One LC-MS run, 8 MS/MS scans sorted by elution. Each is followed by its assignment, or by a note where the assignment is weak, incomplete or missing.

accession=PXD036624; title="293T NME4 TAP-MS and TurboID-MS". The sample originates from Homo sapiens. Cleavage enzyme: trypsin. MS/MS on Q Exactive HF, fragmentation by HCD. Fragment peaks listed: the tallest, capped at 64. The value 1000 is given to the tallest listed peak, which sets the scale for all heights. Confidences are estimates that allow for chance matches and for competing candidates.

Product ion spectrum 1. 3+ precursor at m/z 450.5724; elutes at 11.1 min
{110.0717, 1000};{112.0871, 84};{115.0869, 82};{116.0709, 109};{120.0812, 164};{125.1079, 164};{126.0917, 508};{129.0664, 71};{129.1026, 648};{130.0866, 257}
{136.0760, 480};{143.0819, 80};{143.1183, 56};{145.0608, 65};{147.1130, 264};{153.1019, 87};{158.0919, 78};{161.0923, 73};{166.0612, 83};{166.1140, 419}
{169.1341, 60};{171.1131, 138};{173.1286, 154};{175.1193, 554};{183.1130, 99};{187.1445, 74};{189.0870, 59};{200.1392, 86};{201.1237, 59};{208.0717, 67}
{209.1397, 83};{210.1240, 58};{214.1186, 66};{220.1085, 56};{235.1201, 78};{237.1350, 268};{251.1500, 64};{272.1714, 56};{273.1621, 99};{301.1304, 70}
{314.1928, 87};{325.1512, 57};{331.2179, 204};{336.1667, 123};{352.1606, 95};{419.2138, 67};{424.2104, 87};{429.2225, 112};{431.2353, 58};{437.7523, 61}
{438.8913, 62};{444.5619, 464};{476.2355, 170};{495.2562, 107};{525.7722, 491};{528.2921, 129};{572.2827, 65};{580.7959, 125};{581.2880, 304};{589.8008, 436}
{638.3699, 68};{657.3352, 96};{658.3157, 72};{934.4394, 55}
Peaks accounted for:
m/z 175.12: y1
m/z 331.22: y2
m/z 166.11: y2²⁺
m/z 273.16: y4²⁺
m/z 419.21: y6²⁺
m/z 476.24: y7²⁺
m/z 525.77: y8²⁺
m/z 589.80: y9²⁺
m/z 158.09: y1-NH3
m/z 314.19: y2-NH3
m/z 429.22: y3-NH3
m/z 528.29: y4-NH3
m/z 657.34: y5-NH3
m/z 934.44: y7-NH3
m/z 580.80: y9-H2O²⁺
m/z 581.29: y9-NH3²⁺
m/z 272.17: a2
m/z 444.56: prec-H2O³⁺
m/z 214.12: int. VN
m/z 112.09: R-NH3 immonium
m/z 136.08: Y immonium
Shortlist:
- K[Carbamyl]QVNYEVDRR (tentative)
- [Carbamyl]-KQVNYEVDRR (doubtful)
These differ only in where the modification sits.
Source protein: Acetyl-CoA carboxylase 1 (ACACA, Q13085)

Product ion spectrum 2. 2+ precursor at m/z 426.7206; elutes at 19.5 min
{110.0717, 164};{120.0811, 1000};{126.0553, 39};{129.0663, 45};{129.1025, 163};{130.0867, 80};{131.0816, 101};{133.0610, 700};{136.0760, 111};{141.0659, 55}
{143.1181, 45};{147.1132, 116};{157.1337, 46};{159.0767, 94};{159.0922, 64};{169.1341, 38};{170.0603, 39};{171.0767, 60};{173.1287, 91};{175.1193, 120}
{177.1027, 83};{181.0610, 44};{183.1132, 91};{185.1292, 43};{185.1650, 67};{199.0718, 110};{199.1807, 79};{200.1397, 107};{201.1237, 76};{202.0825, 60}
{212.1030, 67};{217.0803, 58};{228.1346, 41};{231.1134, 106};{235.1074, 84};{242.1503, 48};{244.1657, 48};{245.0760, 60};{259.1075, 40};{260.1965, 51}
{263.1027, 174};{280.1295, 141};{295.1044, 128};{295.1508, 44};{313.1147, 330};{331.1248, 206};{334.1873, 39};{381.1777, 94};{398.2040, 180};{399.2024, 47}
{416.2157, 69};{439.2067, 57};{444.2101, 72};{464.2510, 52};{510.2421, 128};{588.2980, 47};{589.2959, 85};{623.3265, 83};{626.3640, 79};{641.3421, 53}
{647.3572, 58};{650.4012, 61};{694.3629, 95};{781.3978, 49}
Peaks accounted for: -
Shortlist: unknown

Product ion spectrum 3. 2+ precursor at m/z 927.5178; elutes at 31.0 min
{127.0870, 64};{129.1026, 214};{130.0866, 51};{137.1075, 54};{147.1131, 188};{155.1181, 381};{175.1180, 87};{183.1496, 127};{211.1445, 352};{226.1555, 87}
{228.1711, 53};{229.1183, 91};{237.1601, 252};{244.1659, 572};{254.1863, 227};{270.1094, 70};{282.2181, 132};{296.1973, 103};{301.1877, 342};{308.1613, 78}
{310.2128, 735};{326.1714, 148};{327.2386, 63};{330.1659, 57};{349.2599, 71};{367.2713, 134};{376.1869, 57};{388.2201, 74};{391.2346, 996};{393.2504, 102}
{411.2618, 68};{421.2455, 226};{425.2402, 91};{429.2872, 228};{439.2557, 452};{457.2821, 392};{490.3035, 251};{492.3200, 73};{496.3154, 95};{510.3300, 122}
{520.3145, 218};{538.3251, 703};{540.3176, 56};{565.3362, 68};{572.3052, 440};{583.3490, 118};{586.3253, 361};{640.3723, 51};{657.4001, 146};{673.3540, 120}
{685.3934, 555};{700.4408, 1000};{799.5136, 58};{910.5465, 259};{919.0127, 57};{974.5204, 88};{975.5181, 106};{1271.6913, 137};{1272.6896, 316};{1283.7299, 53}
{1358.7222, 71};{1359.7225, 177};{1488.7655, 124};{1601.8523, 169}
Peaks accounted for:
m/z 147.11: y1
m/z 301.19: y3
m/z 388.22: y4
m/z 572.31: y6
m/z 673.35: y7
m/z 974.52: y10
m/z 1271.69: y13
m/z 1358.72: y14
m/z 254.19: b2
m/z 367.27: b3
m/z 496.32: b4
m/z 583.35: b5
m/z 129.10: y1-H2O
m/z 130.09: y1-NH3
m/z 237.16: b2-NH3
m/z 349.26: b3-H2O
m/z 565.34: b5-H2O
m/z 919.01: prec-NH3²⁺
m/z 975.52: y10 13C
Shortlist:
- [Delta:H(2)C(2)]-VKLESPTVSTLTPSSPGK (tentative)
- [Delta:H(2)C(2)]-VKLESPTVSTLTPSSGPK (doubtful)
These differ by one swap of neighbours.

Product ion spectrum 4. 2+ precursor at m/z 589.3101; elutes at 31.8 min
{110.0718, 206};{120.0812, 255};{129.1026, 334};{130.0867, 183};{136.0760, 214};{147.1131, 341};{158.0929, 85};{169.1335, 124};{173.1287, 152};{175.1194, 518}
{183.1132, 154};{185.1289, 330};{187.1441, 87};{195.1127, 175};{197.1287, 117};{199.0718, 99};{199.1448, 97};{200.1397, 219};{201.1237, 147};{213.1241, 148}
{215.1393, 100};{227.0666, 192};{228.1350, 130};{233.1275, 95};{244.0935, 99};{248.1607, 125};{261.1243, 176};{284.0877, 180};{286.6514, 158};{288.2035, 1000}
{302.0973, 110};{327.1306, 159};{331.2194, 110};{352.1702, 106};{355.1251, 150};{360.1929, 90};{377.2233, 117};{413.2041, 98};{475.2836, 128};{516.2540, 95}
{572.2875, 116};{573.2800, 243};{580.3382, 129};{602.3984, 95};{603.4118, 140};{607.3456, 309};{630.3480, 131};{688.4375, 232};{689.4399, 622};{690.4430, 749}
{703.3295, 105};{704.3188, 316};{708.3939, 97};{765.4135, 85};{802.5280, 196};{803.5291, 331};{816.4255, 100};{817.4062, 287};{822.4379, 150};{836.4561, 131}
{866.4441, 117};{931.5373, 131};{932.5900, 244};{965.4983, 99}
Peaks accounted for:
m/z 147.11: y1
m/z 765.41: y6
m/z 836.46: y7
m/z 965.50: y8
m/z 213.12: b2
m/z 413.20: b4
m/z 129.10: y1-H2O
m/z 130.09: y1-NH3
m/z 195.11: b2-H2O
m/z 185.13: a2
m/z 136.08: Y immonium
Shortlist:
- [Delta:H(2)C(2)]-VSEAYENLVK (tentative)

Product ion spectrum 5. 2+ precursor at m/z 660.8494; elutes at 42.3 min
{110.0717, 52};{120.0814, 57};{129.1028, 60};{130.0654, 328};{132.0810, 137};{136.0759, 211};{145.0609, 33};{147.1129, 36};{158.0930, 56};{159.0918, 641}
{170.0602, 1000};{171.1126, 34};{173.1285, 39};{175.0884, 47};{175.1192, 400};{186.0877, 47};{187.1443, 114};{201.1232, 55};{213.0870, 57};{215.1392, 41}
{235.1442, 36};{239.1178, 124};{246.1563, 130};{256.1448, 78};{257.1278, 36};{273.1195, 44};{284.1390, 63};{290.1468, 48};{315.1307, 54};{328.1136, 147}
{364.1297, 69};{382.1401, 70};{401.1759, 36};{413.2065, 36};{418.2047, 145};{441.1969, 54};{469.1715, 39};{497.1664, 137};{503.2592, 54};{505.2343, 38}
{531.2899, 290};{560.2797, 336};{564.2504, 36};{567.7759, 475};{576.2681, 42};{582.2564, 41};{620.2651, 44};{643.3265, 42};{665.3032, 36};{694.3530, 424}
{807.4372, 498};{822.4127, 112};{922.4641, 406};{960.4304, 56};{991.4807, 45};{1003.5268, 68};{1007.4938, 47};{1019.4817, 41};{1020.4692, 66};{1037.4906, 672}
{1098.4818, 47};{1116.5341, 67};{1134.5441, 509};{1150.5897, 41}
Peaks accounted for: -
Shortlist: no peptide assigned

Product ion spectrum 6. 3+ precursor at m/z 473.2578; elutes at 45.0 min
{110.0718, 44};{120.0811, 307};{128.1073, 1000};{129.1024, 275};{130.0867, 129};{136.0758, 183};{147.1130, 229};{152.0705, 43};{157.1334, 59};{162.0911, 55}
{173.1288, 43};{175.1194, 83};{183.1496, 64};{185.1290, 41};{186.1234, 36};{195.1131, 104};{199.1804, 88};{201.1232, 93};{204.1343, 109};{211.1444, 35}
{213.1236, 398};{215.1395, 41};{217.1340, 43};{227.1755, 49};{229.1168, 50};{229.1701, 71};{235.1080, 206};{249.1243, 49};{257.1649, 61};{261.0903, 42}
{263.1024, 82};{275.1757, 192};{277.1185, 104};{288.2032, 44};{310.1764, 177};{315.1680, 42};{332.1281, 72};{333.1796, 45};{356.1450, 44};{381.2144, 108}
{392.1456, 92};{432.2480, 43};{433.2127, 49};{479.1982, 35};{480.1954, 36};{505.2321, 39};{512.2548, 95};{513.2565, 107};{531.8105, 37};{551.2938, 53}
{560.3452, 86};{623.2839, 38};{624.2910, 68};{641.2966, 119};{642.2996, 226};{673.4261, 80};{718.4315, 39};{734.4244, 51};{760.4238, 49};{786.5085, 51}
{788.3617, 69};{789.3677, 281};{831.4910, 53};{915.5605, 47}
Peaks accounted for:
m/z 147.11: y1
m/z 204.13: y2
m/z 333.18: y3
m/z 432.25: y4
m/z 560.35: y5
m/z 673.43: y6
m/z 786.51: y7
m/z 915.56: y8
m/z 531.81: y9²⁺
m/z 356.15: b3
m/z 129.10: y1-H2O
m/z 130.09: y1-NH3
m/z 186.12: y2-H2O
m/z 315.17: y3-H2O
m/z 213.12: a2
m/z 392.15: int. DFE
m/z 505.23: int. DFEL
m/z 120.08: F immonium
Shortlist:
- [Delta:H(2)C(2)]-DVDFELIKVEGK (fairly confident)
Source protein: T-complex protein 1 subunit epsilon (CCT5, P48643)
Order not fixed by the main ion series: D1-D3

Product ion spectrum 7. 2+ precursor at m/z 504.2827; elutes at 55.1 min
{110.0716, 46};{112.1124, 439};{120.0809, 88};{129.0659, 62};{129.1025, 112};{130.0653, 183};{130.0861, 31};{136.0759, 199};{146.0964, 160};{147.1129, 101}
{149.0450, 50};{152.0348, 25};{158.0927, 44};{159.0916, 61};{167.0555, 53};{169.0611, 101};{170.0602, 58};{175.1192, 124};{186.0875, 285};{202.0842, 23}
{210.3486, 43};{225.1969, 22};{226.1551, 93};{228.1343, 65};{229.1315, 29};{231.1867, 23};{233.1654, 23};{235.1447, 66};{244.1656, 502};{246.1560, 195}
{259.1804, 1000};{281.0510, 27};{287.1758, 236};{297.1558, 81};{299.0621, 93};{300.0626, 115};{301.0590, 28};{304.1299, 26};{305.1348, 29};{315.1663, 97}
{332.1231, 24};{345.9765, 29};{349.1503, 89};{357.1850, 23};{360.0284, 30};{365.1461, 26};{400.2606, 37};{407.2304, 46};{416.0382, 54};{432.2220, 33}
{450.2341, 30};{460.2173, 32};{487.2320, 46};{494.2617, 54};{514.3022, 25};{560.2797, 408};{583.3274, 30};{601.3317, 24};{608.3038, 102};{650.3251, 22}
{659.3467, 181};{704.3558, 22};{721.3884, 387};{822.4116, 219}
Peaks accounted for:
m/z 147.11: y1
m/z 244.17: y2
m/z 407.23: y3
m/z 494.26: y4
m/z 608.30: y5
m/z 721.39: y6
m/z 287.18: b2
m/z 400.26: b3
m/z 514.30: b4
m/z 601.33: b5
m/z 129.10: y1-H2O
m/z 130.09: y1-NH3
m/z 226.16: y2-H2O
m/z 704.36: y6-NH3
m/z 583.33: b5-H2O
m/z 146.10: a1
m/z 259.18: a2
m/z 202.08: int. NS
m/z 228.13: int. IN
m/z 297.16: int. INS-H2O
m/z 315.17: int. INS
m/z 365.15: int. NSY
m/z 120.08: F immonium
m/z 136.08: Y immonium
Shortlist:
- [Delta:H(2)C(2)]-FIINSYPK (leaning)

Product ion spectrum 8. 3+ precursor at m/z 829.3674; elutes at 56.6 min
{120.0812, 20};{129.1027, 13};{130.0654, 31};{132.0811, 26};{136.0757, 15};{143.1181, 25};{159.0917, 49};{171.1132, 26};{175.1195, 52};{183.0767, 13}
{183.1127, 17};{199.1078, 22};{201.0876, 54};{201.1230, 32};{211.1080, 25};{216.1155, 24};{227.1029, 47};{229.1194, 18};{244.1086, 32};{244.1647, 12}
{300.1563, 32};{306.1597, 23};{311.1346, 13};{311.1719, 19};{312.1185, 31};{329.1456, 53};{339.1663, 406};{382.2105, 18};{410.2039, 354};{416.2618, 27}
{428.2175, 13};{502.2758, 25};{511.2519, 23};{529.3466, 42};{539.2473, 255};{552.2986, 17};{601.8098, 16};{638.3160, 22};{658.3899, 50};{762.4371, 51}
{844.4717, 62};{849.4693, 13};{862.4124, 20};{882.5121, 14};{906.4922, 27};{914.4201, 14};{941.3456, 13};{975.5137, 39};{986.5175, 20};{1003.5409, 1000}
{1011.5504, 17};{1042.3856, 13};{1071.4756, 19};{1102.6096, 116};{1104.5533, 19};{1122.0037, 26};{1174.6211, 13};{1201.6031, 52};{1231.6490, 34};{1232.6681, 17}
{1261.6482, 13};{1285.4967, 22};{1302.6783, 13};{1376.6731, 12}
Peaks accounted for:
m/z 175.12: y1
m/z 416.26: y3
m/z 529.35: y4
m/z 658.39: y5
m/z 844.47: y6
m/z 975.51: y7
m/z 1104.55: y8
m/z 1201.60: y9
m/z 914.42: y15²⁺
m/z 1071.48: y18²⁺
m/z 1122.00: y19²⁺
m/z 244.11: b2
m/z 1285.50: b12
m/z 216.12: a2
m/z 159.09: W immonium
Shortlist:
- GWTGQESLSDSDPEMWELLQR and a sodium ion in place of a proton (+21.982 Da), position not fixed by the fragments (tentative)